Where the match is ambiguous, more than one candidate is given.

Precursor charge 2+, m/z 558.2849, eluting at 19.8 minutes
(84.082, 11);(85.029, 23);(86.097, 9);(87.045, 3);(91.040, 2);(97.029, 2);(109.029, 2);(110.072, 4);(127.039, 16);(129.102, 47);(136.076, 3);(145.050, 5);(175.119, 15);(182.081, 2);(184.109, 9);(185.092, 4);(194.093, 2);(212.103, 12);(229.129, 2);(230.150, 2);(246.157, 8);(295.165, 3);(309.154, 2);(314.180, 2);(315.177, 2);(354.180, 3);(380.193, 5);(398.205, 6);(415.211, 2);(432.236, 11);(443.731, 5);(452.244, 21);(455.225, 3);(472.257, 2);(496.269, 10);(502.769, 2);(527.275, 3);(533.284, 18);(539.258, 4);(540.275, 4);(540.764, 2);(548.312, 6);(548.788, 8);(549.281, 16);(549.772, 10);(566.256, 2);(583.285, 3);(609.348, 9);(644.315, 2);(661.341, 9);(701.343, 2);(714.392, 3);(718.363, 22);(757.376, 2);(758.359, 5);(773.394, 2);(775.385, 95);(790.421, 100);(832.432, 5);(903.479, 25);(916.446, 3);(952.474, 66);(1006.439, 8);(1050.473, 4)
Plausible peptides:
  (-17.03)-QTKGGQTWAR (confidence 99%)
PTMs: cyclisation to pyroglutamate on the N-terminus
Elemental formula: C48H74N16O15
Intensity explained: 44%
Bond coverage: 9 of 9
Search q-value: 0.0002
Taxon: Homo sapiens
Order not fixed by the main ion series: none
Annotated peaks: y7+ at 775.385 | y8+ at 903.479 | y6+ at 718.363 | y8++ at 452.244 | y4+ at 533.284 | parent-H2O++ at 549.281 | y1+ at 175.119 | immonium K-NH3 at 84.082 | y3+ at 432.236 | parent-NH3++ at 549.772 | y5+ at 661.341 | y2+ at 246.157 | b4+ at 398.205 | b4-H2O+ at 380.193 | y8-NH3++ at 443.731 | y7-NH3+ at 758.359 | a2+ at 185.092 | b6+ at 583.285 | b5+ at 455.225 | y5-NH3+ at 644.315 | y2-NH3+ at 229.129 | y3-NH3+ at 415.211 | int(TK) at 230.150 | b6-NH3+ at 566.256 | y9++ at 502.769 | y6-NH3+ at 701.343 | y7-H2O+ at 757.376

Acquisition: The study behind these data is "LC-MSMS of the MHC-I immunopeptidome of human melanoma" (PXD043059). The sample analysed here came from Homo sapiens. Sample conditions: extract: MHC class I immunoprecipitated peptides. The peptides were analyzed without enzymatic digestion. Measured on orbitrap.